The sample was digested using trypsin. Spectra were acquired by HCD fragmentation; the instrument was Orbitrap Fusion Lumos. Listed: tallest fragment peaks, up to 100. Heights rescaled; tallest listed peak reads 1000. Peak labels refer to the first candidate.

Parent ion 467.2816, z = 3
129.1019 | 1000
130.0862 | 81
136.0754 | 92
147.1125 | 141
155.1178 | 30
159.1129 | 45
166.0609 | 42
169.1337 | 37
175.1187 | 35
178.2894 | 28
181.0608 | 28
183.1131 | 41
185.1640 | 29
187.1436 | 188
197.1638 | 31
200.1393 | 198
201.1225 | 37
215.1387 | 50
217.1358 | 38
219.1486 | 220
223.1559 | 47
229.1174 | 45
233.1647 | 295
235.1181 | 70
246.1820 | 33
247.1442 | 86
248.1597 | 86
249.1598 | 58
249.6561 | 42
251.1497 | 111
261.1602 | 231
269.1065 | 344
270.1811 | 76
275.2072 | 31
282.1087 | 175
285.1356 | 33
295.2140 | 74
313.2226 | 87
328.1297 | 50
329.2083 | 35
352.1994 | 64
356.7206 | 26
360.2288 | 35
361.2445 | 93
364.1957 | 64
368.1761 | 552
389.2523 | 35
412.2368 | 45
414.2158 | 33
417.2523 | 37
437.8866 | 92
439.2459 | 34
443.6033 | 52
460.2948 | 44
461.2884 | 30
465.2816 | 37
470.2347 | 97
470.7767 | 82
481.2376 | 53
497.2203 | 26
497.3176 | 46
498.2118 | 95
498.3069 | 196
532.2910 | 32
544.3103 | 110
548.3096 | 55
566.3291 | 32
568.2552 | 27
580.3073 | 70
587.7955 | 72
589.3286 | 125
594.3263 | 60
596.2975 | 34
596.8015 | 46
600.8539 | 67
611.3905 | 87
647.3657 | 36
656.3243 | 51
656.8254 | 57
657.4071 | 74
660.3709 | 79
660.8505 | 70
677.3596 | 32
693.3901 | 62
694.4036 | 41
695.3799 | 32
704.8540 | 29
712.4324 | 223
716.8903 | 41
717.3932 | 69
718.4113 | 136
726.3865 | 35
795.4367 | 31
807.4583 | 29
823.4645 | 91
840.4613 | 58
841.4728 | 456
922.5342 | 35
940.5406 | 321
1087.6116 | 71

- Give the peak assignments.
  147.1125 is y1 +K, 248.1597 is y2 +T, 361.2445 is y3 +I, 498.3069 is y4 +H, 249.6561 is y4++, 611.3905 is y5 +L, 712.4324 is y6 +T, 356.7206 is y6++, 841.4728 is y7 +E, 940.5406 is y8 +V, 470.7767 is y8++, 1087.6116 is y9 +F, 544.3103 is y9++, 600.8539 is y10++ +L, 443.6033 is y11+++ +K, 200.1393 is b2 +AK, 313.2226 is b3 +L, 460.2948 is b4 +F, 129.1019 is y1-H2O, 130.0862 is y1-NH3, 823.4645 is y7-H2O, 412.2368 is y7-H2O++, 922.5342 is y8-H2O, 183.1131 is b2-NH3, 295.2140 is b3-H2O, 352.1994 is TLH internal, 360.2288 is LFV internal, 389.2523 is KLF internal, 465.2816 is TLHI internal, 481.2376 is ETLH internal

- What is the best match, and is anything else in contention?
  AKLFVETLHITK (firm, 99%)